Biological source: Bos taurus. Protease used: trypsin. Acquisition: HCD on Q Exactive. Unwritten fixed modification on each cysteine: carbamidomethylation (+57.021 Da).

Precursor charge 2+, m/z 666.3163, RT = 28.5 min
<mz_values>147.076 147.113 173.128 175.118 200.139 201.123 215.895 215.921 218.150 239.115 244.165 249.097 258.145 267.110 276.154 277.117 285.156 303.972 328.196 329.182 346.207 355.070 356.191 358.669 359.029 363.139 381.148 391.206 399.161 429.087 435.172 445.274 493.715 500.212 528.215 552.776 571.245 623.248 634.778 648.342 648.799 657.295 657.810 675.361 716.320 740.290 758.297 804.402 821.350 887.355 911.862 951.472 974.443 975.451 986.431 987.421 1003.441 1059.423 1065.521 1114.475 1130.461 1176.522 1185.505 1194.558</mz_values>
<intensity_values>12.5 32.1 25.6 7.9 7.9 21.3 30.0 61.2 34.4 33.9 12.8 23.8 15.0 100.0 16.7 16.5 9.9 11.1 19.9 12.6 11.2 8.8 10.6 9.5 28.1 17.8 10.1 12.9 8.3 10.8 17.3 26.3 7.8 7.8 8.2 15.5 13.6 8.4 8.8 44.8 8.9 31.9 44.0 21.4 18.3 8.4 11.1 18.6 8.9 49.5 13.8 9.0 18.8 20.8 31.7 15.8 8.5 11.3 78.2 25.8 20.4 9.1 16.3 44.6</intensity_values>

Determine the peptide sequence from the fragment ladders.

The 2+ precursor ion, m/z 666.3163, has neutral mass 1330.618 Da.

y series, read from the C-terminus, beginning at water plus a proton (19.018):
y1 147.113: +128.095 = K
y2 218.150: +71.037 = A
y3 346.207: +128.057 = Q
y4 445.274: +99.067 = V
y6 675.361: +230.087 = a gap that fits E + T (order open)
y7 804.402: +129.041 = E
y8 951.472: +147.070 = F
y9 1065.521: +114.049 = N
y10 1194.558: +129.037 = E
From: last y ion; to: whole peptide (MH+); difference: 137.07 = H

b series, N-terminal residue first, counted from a proton (1.007):
b2 267.110: +266.103 = a gap that fits E + H (order open)
b3 381.148: +114.038 = N
b4 528.215: +147.067 = F
b6 758.297: +230.082 = a gap that fits E + T (order open)
b7 887.355: +129.058 = E
b8 986.431: +99.076 = V
b9 1114.475: +128.044 = Q
b10 1185.505: +71.030 = A
The whole peptide (MH+ - H2O) lies 128.11 above the last b ion, matching K

b 758.297 plus y 675.361 differs from the neutral mass plus two protons by 101.03 = T

Peptide: HENFETEVQAK | calculated mass: 1330.615 Da.

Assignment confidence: very strong, 99%
Labelled peaks:
mz,ion
147.113,y1
200.139,y2-H2O
201.123,y2-NH3
218.150,y2
239.115,a2
249.097,b2-H2O
267.110,b2
277.117,internal FE
328.196,y3-H2O
329.182,y3-NH3
346.207,y3
363.139,b3-H2O
381.148,b3
435.172,b7-H2O++
445.274,y4
493.715,b8++
528.215,b4
657.810,p-NH3++
675.361,y6
740.290,b6-H2O
758.297,b6
804.402,y7
887.355,b7
951.472,y8
986.431,b8
1065.521,y9
1114.475,b9
1185.505,b10
1194.558,y10